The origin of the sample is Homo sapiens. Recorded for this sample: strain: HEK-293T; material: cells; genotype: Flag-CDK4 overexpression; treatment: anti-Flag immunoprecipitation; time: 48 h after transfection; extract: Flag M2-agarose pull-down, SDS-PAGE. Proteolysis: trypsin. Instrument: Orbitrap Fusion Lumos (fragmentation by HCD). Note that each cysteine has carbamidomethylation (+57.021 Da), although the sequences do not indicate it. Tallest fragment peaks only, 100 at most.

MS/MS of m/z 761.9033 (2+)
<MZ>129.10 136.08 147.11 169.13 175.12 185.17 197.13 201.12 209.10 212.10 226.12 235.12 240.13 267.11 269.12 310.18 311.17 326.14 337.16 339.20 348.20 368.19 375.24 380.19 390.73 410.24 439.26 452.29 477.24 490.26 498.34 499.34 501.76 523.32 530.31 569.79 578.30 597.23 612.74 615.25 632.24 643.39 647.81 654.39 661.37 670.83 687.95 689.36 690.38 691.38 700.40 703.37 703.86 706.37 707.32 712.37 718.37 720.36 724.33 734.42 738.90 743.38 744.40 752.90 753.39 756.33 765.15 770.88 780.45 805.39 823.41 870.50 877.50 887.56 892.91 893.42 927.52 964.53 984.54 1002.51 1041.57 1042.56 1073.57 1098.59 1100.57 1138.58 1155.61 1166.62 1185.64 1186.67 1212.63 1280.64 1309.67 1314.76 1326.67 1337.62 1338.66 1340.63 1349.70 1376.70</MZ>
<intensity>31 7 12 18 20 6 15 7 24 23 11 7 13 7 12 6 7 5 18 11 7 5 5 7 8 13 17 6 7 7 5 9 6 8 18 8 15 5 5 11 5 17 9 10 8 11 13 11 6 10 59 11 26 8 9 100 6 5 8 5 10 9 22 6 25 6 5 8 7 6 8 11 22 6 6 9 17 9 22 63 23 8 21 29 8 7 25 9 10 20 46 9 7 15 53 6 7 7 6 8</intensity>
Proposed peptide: VPNGGGGGGGLPIS(+27.99)TVR - leaning, 75%; else VPNGGGGGGGLPIST(+27.99)VR - doubtful, 15%
Positional isomers that this scan does not fully resolve.
Species: Homo sapiens
Neutral mass: 1521.792 Da
Fragment annotation (best match): y16++ 712.37; y6 700.40; y15 1326.67; y14 1212.63; y12 1098.59; y16-NH3++ 703.86; y13 1155.61; prec-NH3++ 753.39; int. PN 212.10; y11 1041.57; y10 984.54; y1 175.12; a2 169.13; y9 927.52; int. LPIS(+27.99) 439.26; b2 197.13; int. PNG 269.12; y8 870.50; y16-H2O++ 703.37; b11 823.41; y13-NH3++ 569.79; y13-NH3 1138.58; int. TV 201.12; y15-NH3 1309.67; b3 311.17; y4 490.26; b11-H2O 805.39; prec-H2O++ 752.90; b4 368.19; int. PNGG 326.14; y3 375.24